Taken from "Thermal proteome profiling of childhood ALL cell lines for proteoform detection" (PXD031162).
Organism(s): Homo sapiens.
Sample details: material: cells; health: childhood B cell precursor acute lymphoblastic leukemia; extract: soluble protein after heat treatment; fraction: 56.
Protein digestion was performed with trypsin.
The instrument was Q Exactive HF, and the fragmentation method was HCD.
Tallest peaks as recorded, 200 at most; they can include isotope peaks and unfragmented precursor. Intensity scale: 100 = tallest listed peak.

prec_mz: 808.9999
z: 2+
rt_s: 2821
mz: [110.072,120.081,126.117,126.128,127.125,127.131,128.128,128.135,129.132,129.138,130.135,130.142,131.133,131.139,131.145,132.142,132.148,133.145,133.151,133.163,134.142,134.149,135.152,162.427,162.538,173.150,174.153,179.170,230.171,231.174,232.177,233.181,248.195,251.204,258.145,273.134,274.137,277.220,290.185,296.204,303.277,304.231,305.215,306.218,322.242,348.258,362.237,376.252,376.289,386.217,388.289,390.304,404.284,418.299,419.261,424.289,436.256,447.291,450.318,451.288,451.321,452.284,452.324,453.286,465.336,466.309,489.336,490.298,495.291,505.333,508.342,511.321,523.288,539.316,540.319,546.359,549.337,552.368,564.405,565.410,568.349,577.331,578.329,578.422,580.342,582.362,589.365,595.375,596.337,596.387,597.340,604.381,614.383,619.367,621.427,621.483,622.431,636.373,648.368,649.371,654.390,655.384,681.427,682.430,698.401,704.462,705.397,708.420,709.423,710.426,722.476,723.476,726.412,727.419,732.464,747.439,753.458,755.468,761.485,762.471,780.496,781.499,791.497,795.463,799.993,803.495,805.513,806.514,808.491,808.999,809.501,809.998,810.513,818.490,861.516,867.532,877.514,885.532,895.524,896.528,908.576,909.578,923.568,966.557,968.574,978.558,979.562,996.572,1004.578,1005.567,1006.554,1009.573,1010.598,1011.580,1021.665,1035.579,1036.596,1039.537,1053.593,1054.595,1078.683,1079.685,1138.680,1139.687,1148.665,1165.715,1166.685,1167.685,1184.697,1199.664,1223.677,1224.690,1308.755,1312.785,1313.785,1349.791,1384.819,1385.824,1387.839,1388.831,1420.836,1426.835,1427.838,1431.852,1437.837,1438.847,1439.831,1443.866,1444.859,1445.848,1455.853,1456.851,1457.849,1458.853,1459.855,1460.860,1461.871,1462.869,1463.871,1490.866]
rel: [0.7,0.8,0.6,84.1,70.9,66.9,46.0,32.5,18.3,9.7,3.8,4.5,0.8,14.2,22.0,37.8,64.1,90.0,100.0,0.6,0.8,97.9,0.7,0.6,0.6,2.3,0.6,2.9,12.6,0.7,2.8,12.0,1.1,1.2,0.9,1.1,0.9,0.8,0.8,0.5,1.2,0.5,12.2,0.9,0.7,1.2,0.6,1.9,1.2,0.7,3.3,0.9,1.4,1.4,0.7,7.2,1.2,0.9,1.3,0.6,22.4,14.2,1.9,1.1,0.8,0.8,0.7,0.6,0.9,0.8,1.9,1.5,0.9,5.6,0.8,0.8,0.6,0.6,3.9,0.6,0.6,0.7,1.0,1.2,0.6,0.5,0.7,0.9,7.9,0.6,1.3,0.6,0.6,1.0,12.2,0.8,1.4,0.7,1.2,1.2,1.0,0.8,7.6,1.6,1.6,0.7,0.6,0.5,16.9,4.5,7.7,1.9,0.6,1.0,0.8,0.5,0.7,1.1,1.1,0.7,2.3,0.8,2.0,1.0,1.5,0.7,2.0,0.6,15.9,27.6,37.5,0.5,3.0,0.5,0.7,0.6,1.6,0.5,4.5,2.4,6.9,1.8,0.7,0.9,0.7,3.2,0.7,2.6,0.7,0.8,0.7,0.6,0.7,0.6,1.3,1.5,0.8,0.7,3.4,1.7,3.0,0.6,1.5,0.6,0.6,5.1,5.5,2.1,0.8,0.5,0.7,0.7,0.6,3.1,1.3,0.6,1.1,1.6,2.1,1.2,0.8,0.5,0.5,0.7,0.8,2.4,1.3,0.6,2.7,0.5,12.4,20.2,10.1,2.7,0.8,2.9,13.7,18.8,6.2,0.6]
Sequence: (+304.21)-FSGLVSTGLK(+304.21)
Estimated confidence: 0.99
Modified residues: a TMTpro tag on the N-terminus and a TMTpro tag on K10; Chemical formula: C62[13C]14H127N13[15N]4O20; Calculated mass: 1615.9794 Da; Explained intensity: 81%; Cleavages seen: 8 of 9; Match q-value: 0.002; From protein: Elongation factor 2 (EEF2, P13639); Protein positions: 417-426; Precursor neutral mass: 1615.985 Da; Residues the ladder does not order: V5-S6
Ions assigned:
y1+ 451.321
y2+ 564.405
y3+ 621.427
y4+ 722.476
y6+ 908.576
y7+ 1021.665
y8+ 1078.683
y9+ 1165.715
b1+ 452.284
b2+ 539.316
b3+ 596.337
b4+ 709.423
b6+ 895.524
b7+ 996.572
b8+ 1053.593
b9+ 1166.685
y4-H2O+ 704.462
y5-H2O+ 791.497
b3-H2O+ 578.329
b6-H2O+ 877.514
b7-H2O+ 978.558
b8-H2O+ 1035.579
b9-H2O+ 1148.665
a1+ 424.289
a2+ 511.321
a3+ 568.349
a4+ 681.427
a6+ 867.532
a7+ 968.574
a9+ 1138.680
parent-H2O++ 799.993
parent++ 808.999
int(SGL) 258.145
imm. F 120.081
intact tag 305.215
reporter 126.117
reporter 126.128
reporter 127.125
reporter 127.131
reporter 128.128
reporter 128.135
reporter 129.132
reporter 129.138
reporter 130.135
reporter 130.142
reporter 131.133
reporter 131.139
reporter 131.145
reporter 132.142
reporter 132.148
reporter 133.145
reporter 133.151
reporter 134.142
reporter 134.149
reporter 135.152
intact tag isotope 306.218
y1+ isotope 452.324
b1+ isotope 453.286
b2+ isotope 540.319
y2+ isotope 565.410
b3+ isotope 597.340
y3+ isotope 622.431
a4+ isotope 682.430
b4+ isotope 710.426
y4+ isotope 723.476
parent++ isotope 809.501
parent++ 2nd isotope 809.998
b6+ isotope 896.528
y6+ isotope 909.578
b7-H2O+ isotope 979.562
b8+ isotope 1054.595
y8+ isotope 1079.685
a9+ isotope 1139.687
b9+ isotope 1167.685